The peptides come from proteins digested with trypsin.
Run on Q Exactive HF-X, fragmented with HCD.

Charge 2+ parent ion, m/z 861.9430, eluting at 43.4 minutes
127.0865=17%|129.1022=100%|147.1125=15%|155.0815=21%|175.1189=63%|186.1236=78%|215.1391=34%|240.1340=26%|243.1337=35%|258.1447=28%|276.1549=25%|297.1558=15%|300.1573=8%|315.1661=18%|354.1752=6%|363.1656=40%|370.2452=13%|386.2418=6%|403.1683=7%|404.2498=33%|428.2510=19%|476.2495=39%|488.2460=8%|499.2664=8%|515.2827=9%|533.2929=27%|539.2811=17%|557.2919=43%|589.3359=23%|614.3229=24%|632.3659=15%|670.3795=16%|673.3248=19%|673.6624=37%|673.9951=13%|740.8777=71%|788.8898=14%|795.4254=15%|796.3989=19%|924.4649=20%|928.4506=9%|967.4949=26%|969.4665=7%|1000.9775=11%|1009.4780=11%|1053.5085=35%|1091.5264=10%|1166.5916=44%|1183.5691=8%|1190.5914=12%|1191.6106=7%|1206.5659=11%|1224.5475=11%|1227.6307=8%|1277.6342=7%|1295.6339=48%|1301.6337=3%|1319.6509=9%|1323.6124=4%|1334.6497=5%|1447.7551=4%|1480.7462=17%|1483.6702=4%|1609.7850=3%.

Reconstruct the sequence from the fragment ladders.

The neutral mass is 1721.871 Da for the 2+ precursor at m/z 861.9430.

y series (read from the C-terminus; start 19.018, water plus a proton):
y1 147.1125: +128.0947 = K
y2 276.1549: +129.0424 = E
y3 404.2498: +128.0949 = K
y4 533.2929: +129.0431 = E
y5 632.3659: +99.0730 = V
y6 795.4254: +163.0595 = Y
y7 924.4649: +129.0395 = E
y8 1053.5085: +129.0436 = E
y9 1166.5916: +113.0831 = L/I
y10 1295.6339: +129.0423 = E
y12 1480.7462: +185.1123 = a gap that could be G + K
y13 1609.7850: +129.0388 = E
How far from the last y ion to MH+? 113.09 = L/I

b ladder, starting at 1.007 for a proton, read from the N-terminus:
b2 243.1337: +242.1264 = a gap that could be E + L/I, or K + N
b3 300.1573: +57.0236 = G
b4 428.2510: +128.0937 = K
b5 557.2919: +129.0409 = E
b6 670.3795: +113.0876 = L/I
b8 928.4506: +258.0711 = maybe E + E
b9 1091.5264: +163.0758 = Y
b10 1190.5914: +99.0650 = V

The peptide matched here is LEGKELEEYVEKEK; its mass is calculated as 1721.872 Da. Caveat: nothing in these steps tells L from I.

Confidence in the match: 0.99
Fragment ions: y1-H2O = 129.10, y1 = 147.11, internal GK = 186.12, a2 = 215.14, b2 = 243.13, y2-H2O = 258.14, y2 = 276.15, internal EGK-H2O = 297.16, b3 = 300.16, internal EGK = 315.17, y3-H2O = 386.24, y3 = 404.25, b4 = 428.25, y4-H2O = 515.28, y4 = 533.29, b5-H2O = 539.28, b5 = 557.29, y5 = 632.37, b6 = 670.38, y12²⁺ = 740.88, b13²⁺ = 788.89, y6 = 795.43, y13-H2O²⁺ = 796.40, y7 = 924.46, b8 = 928.45, y8 = 1053.51, b9 = 1091.53, y9 = 1166.59, b10 = 1190.59, y10-H2O = 1277.63, y10 = 1295.63, b11-H2O = 1301.63, y12 = 1480.75, y13 = 1609.79